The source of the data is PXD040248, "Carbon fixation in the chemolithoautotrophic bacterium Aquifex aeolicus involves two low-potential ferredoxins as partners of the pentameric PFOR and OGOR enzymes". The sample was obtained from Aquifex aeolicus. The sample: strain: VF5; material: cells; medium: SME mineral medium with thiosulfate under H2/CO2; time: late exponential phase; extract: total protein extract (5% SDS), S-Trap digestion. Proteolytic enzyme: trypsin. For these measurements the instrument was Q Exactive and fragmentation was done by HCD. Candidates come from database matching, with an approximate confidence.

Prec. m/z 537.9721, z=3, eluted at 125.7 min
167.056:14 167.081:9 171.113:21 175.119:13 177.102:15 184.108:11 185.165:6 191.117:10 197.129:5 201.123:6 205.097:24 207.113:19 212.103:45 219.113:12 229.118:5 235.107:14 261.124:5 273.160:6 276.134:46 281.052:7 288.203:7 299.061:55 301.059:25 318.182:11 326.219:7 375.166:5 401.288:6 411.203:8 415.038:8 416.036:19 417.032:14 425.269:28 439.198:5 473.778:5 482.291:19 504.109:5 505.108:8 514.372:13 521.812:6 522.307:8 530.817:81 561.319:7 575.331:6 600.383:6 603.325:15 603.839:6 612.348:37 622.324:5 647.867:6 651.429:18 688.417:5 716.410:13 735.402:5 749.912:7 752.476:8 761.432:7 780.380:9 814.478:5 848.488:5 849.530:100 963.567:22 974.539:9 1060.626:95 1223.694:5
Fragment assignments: 175.119: y1 +R; 288.203: y2 +I; 401.288: y3 +I; 514.372: y4 +L; 651.429: y5 +H; 326.219: y5^2; 752.476: y6 +T; 849.530: y7 +P; 425.269: y7^2; 963.567: y8 +N; 482.291: y8^2; 1060.626: y9 +P; 530.817: y9^2; 1223.694: y10 +Y; 612.348: y10^2; 647.867: y11^2 +A; 749.912: y13^2 +GF; 171.113: b2 +IG; 318.182: b3 +F; 473.778: y8-17^2; 521.812: y9-18^2; 522.307: y9-17^2; 603.839: y10-17^2; 177.102: internal GF-28; 184.108: internal PN-28; 191.117: internal FA-28; 205.097: internal GF; 207.113: internal AY-28; 212.103: internal PN; 219.113: internal FA; 235.107: internal AY; 261.124: internal YP; 276.134: internal GFA; 375.166: internal YPN; 439.198: internal GFAY
Candidate: IGFAYPNPTHLIIR (confident, 99%)
Mods: none; Calculated monoisotopic mass: 1610.8933 Da; Error: +0.7 ppm; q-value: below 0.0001; Protein match: UDP-glucose 4-epimerase (galE, O67164); Protein positions: 181-194; Species: Aquifex aeolicus; Measured neutral mass: 1610.894 Da